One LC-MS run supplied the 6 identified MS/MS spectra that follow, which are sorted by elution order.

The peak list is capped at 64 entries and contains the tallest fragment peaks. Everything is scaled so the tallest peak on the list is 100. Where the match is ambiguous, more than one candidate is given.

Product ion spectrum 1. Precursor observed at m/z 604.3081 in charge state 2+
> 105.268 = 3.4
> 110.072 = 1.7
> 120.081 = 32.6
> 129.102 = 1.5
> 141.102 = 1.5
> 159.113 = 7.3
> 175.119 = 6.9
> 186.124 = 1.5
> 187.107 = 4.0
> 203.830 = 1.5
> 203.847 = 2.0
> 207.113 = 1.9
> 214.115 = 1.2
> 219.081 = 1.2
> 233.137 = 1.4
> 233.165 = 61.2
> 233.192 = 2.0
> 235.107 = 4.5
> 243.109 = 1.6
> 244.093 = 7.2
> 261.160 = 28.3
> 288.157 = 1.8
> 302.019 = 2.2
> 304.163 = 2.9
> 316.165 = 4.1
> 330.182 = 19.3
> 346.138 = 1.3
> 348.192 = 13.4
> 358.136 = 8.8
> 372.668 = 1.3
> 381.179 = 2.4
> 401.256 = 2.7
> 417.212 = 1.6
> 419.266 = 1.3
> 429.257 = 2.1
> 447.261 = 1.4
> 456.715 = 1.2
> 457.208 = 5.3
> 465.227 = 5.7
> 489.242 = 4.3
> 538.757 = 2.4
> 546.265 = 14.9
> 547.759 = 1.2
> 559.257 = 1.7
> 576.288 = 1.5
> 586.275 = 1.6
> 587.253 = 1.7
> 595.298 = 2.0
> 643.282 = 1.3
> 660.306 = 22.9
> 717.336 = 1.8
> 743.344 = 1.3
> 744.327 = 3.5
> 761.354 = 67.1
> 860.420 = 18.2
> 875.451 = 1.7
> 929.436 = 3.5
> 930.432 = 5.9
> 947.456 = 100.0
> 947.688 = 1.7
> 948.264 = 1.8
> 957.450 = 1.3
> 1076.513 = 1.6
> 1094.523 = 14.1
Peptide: IFSVTNGGQER
P(correct): 99%
Mods: none | Formula: C51H82N16O18 | Error: +1.9 ppm
Fragment ions:
120.081	immonium F
159.113	internal-SV-CO
175.119	y1
187.107	internal-SV
207.113	internal-FS-CO
233.165	a2
235.107	internal-FS
243.109	internal-GGQ
261.160	b2
288.157	internal-SVT
304.163	y2
330.182	b3-H2O
348.192	b3
372.668	y7-NH3++
381.179	y7++
419.266	a4
447.261	b4
465.227	y9-H2O++
489.242	y4
538.757	y10-H2O++
546.265	y5
595.298	parent-H2O++
643.282	y6-NH3
660.306	y6
743.344	y7-H2O
744.327	y7-NH3
761.354	y7
860.420	y8
929.436	y9-H2O
930.432	y9-NH3
947.456	y9
1076.513	y10-H2O
1094.523	y10

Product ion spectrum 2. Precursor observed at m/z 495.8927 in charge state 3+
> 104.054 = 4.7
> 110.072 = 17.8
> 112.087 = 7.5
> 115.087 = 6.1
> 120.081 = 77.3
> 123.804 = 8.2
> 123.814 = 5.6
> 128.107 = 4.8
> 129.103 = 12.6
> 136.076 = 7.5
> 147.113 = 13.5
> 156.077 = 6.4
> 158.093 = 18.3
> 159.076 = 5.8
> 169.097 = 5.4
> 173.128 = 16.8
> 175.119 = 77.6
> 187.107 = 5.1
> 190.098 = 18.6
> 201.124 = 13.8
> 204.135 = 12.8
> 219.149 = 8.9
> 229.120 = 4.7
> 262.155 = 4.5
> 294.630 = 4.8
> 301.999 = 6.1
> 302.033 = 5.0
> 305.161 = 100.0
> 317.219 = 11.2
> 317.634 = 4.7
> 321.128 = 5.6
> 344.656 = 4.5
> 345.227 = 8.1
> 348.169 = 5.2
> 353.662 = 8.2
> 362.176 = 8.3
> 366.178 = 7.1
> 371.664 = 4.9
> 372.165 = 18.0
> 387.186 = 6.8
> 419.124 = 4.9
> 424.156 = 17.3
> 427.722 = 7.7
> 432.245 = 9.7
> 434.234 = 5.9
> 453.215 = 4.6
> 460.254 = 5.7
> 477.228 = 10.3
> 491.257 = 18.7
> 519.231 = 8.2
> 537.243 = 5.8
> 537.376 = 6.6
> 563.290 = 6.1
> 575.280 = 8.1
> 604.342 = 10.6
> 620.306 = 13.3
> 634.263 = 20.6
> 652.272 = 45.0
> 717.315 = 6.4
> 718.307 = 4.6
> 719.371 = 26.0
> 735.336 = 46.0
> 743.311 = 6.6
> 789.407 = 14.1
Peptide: EVHGNDVDGMDLGK
P(correct): 99%
Mods: none | Formula: C60H96N18O24S | Error: -0.2 ppm
Fragment ions:
104.054	immonium M
110.072	immonium H
129.103	y1-H2O
147.113	y1
187.107	y2-NH3
201.124	a2
204.135	y2
229.120	b2
317.219	y3
317.634	b6-H2O++
348.169	b3-H2O
366.178	b3
419.124	internal-DGMD
424.156	internal-HGND
432.245	y4
519.231	b5-H2O
537.243	b5
563.290	y5
620.306	y6
634.263	b6-H2O
652.272	b6
718.307	y7-NH3
735.336	y7

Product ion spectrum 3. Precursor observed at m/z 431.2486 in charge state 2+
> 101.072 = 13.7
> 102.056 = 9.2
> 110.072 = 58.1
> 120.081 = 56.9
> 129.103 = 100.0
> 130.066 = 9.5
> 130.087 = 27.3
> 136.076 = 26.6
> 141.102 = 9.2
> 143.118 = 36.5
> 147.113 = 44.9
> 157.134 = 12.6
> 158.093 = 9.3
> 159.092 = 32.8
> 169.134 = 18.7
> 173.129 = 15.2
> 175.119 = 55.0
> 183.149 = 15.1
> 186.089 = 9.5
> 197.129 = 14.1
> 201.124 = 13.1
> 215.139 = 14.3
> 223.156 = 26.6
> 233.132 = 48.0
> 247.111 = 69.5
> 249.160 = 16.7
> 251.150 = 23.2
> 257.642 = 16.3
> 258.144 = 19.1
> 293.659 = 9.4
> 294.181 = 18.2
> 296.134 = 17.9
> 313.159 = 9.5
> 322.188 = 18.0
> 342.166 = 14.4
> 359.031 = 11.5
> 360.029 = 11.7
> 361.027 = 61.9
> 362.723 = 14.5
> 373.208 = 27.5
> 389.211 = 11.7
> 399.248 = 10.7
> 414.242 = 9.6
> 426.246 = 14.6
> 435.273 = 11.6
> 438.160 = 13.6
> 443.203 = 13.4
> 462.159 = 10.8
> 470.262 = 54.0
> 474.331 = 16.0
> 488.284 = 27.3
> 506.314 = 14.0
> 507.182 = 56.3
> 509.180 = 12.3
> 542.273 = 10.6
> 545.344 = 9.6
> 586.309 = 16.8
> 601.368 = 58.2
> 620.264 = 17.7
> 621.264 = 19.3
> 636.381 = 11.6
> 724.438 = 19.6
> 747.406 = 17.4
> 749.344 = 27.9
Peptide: M[+15.9949]ILVVDR
P(correct): 90%
Mods: oxidation on M1 | Formula: C37H68N10O11S | Error: +4.3 ppm
Fragment ions:
158.093	y1-NH3
175.119	y1
197.129	b2-CH4SO
233.132	a2
389.211	y3
399.248	parent-CH4SO++
488.284	y4
601.368	y5
Probable second peptide in the scan: HIAIAWKPPEK, 3+, precursor 430.58. Ions: y1 147.113, b2 251.150, b3 322.188, y3 373.208, b4 435.273, y4 470.262

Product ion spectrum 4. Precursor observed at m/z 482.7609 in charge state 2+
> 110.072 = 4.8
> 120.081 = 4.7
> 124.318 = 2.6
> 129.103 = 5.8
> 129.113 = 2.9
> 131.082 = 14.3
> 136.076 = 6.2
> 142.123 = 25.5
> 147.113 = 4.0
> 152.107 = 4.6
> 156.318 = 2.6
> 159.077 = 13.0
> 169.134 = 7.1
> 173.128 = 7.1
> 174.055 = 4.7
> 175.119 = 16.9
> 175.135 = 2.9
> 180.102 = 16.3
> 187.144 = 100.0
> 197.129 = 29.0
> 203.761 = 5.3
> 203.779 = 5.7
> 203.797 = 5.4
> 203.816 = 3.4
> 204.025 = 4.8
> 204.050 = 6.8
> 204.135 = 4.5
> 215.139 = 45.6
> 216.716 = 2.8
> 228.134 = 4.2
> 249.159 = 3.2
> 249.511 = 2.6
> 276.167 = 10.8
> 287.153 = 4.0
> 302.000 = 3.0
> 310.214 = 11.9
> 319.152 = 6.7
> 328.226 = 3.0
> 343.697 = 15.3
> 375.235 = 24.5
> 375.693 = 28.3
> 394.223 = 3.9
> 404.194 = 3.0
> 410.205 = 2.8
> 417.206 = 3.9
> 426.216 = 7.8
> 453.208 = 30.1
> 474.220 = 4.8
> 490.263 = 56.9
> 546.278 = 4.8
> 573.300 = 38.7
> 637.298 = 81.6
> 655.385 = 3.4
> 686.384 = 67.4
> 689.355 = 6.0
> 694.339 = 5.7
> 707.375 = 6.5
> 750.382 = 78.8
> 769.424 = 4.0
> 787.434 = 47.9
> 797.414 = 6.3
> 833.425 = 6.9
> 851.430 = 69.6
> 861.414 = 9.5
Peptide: ITLM[+15.9949]DVTR
P(correct): 99%
Mods: oxidation on M4 | Formula: C40H73N11O14S | Error: +1.4 ppm
Fragment ions:
129.113	immonium R
175.119	y1
187.144	a2
197.129	b2-H2O
215.139	b2
276.167	y2
287.153	y5-CH4SO++
310.214	b3-H2O
319.152	y5++
328.226	b3
343.697	y6-CH4SO++
375.235	y3
375.693	y6++
394.223	y7-CH4SO++
426.216	y7++
490.263	y4
573.300	y5-CH4SO
637.298	y5
686.384	y6-CH4SO
689.355	b6
750.382	y6
787.434	y7-CH4SO
833.425	y7-H2O
851.430	y7

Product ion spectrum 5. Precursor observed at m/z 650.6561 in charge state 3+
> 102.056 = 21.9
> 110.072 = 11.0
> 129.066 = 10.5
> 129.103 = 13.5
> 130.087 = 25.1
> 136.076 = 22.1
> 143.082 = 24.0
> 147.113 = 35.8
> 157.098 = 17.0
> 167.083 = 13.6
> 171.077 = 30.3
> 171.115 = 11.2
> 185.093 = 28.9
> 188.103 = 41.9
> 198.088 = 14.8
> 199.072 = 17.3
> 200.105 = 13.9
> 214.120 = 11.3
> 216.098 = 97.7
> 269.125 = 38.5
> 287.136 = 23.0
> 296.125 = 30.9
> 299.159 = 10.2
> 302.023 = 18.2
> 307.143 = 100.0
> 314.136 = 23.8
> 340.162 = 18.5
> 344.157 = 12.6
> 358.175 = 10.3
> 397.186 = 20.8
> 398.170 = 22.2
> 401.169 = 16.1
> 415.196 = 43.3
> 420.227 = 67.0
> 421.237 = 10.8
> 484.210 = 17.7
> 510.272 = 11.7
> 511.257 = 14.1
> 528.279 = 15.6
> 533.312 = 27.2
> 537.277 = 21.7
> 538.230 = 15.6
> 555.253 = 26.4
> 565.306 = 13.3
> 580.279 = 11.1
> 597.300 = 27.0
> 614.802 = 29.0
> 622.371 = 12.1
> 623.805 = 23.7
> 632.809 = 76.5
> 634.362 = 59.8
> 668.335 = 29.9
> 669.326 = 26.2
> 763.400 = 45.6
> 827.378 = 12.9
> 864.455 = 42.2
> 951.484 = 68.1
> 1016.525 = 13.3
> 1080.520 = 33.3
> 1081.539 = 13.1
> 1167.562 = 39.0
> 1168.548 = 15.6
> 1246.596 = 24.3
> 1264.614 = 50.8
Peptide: NTAGAISAPSESTETIIC[+57.0215]K
P(correct): 99%
Mods: carbamidomethylation on C18 | Formula: C80H136N22O32S | Error: +2.7 ppm
Fragment ions:
102.056	immonium E
129.066	internal-AG
129.103	y1-H2O
130.087	y1-NH3
147.113	y1
157.098	internal-PS-CO
167.083	internal-PS-H2O
185.093	internal-PS
188.103	a2
198.088	b2-H2O
199.072	b2-NH3
200.105	internal-AGA
216.098	b2
269.125	b3-H2O
287.136	b3
296.125	internal-PSE-H2O
307.143	y2
314.136	internal-PSE
344.157	b4
397.186	b5-H2O
398.170	b5-NH3
401.169	internal-PSES
415.196	b5
420.227	y3
510.272	b6-H2O
511.257	b6-NH3
528.279	b6
533.312	y4
597.300	b7-H2O
623.805	y11-H2O++
632.809	y11++
634.362	y5
668.335	y12++
669.326	b8-NH3
763.400	y6
864.455	y7
951.484	y8
1080.520	y9
1167.562	y10
1246.596	y11-H2O
1264.614	y11

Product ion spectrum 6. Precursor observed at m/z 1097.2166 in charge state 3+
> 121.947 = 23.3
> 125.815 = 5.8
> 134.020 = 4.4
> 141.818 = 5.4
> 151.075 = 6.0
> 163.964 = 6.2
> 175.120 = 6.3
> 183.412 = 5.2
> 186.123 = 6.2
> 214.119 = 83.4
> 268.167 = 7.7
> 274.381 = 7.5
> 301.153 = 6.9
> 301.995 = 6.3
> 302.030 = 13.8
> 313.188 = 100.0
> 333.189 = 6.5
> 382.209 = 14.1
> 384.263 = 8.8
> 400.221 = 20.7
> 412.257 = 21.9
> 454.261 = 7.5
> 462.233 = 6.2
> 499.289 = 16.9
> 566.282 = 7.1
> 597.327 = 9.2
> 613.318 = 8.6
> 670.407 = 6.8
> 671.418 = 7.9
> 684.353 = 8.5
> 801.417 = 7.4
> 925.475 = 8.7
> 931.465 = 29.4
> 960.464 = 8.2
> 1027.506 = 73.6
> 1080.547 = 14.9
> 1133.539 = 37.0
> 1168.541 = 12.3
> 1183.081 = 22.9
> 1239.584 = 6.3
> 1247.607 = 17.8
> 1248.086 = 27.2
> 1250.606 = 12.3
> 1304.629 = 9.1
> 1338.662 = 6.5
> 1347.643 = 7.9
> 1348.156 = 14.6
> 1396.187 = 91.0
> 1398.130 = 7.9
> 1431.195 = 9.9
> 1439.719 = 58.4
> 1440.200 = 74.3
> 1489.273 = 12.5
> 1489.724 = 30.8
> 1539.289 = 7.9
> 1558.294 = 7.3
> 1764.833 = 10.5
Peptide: VNVVSPSLEVAPGAGQGASSSRPDPEPLEEGTR
P(correct): 90%
Mods: none | Formula: C138H225N41O52 | Error: +1.7 ppm
Fragment ions:
175.120	y1
186.123	a2
214.119	b2
268.167	internal-VAP
313.188	b3
333.189	y3
384.263	a4
400.221	internal-NVVS
412.257	b4
462.233	y4
499.289	b5
566.282	internal-PEPLE
597.327	internal-PSLEVA
801.417	y7
1027.506	y9
1133.539	y23++
1183.081	y24++
1239.584	y11
1247.607	y25++
1338.662	y27-H2O++
1347.643	y27++
1348.156	y27++ M+1
1396.187	y28++
1431.195	y29-NH3++
1439.719	y29++

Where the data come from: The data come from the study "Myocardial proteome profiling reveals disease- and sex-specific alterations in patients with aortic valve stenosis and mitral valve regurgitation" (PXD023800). The sample derives from Homo sapiens. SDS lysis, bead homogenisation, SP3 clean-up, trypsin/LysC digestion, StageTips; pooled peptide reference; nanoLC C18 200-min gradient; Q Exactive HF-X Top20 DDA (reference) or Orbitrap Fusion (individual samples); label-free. Proteins were proteolysed with trypsin. The data were collected using HCD fragmentation.